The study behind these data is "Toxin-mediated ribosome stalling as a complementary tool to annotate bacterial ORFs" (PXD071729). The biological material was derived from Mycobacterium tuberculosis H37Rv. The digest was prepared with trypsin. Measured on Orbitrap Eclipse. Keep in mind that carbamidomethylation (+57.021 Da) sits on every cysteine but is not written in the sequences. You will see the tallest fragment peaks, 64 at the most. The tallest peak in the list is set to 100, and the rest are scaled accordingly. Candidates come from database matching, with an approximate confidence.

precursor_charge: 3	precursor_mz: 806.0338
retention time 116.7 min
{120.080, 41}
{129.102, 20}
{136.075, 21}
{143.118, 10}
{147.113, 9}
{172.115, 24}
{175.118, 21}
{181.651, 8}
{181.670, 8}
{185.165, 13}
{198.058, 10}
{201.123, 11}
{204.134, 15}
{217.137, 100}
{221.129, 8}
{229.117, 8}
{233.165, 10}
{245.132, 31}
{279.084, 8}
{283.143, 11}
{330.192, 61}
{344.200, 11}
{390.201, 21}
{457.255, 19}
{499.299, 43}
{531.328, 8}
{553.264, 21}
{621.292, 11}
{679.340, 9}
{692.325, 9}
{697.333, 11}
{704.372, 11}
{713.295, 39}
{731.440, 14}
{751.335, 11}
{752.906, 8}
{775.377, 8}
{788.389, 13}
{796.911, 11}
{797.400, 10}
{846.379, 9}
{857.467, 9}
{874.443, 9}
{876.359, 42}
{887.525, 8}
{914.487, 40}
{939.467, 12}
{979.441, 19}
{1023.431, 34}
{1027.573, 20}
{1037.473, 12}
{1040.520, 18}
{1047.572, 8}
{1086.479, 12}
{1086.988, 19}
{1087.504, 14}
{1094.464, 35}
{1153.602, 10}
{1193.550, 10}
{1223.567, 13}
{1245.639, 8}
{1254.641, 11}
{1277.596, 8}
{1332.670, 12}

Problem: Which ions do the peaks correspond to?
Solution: 147.113 -> y1, 204.134 -> y2, 390.201 -> y4, 553.264 -> y5, 713.295 -> y6, 876.359 -> y7, 1023.431 -> y8, 1094.464 -> y9, 1193.550 -> y10, 1086.479 -> y19++, 245.132 -> b2, 344.200 -> b3, 1223.567 -> b11, 697.333 -> b13++, 129.102 -> y1-H2O, 217.137 -> a2, 201.123 -> internal VE-CO, 229.117 -> internal VE, 120.080 -> immonium F, 136.075 -> immonium Y, 1086.988 -> y19++ isotope

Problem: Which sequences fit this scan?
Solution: MIVEDGKYTGEVAFYCYGEGK
Assignment confidence: high

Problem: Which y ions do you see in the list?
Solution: y1, y2, y4, y5, y6, y7, y8, y9, y10 and y19.

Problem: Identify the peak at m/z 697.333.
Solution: For m/z 697.333, the assignment is b13++: the first 13 residues (MIVEDGKYTGEVA), charge 2+.

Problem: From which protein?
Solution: Probable phosphatase Rv3661 (Rv3661, P9WGJ1), residues 161 to 181.